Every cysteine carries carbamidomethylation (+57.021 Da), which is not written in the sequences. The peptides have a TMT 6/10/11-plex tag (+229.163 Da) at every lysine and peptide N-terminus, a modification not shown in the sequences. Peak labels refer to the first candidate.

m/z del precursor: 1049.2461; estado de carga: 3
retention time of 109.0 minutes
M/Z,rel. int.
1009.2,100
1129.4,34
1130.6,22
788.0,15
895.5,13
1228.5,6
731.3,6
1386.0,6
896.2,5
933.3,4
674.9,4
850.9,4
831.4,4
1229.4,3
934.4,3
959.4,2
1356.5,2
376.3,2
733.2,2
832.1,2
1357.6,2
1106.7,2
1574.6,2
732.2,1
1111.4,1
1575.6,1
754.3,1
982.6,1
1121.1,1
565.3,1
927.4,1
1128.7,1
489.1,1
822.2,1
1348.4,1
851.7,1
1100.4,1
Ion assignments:
ion	m/z
y2+ +LK	489.1
y6+	933.3
y8+ +PV	1129.4
y9+ +V	1228.5
y10+ +Q	1356.5
b10++	731.3
b11++ +I	788.0
b12++ +S	831.4
b14++ +GA	895.5
b15++ +Q	959.4
b16++ +V	1009.2
b23++	1386.0
b13-H2O++	850.9
y6+ isotope	934.4
y8+ isotope	1130.6
y9+ isotope	1229.4
y10+ isotope	1357.6
Sequence: MFDQQEIQVLISGAQVPVSLEDLK 90%
Error: +0.6 ppm; Backbone bonds with an ion: 9 of 23; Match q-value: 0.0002; Measured neutral mass: 3144.716 Da

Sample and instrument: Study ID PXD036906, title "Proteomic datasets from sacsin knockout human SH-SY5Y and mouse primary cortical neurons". Taxonomy: Mus musculus. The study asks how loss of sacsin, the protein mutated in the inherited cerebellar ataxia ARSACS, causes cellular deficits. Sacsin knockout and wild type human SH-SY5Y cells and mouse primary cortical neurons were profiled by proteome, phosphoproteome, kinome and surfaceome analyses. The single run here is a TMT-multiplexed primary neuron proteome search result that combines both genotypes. Digestion was done with trypsin. These are CID spectra. Fragment masses are of low resolution, good to about 0.5 m/z.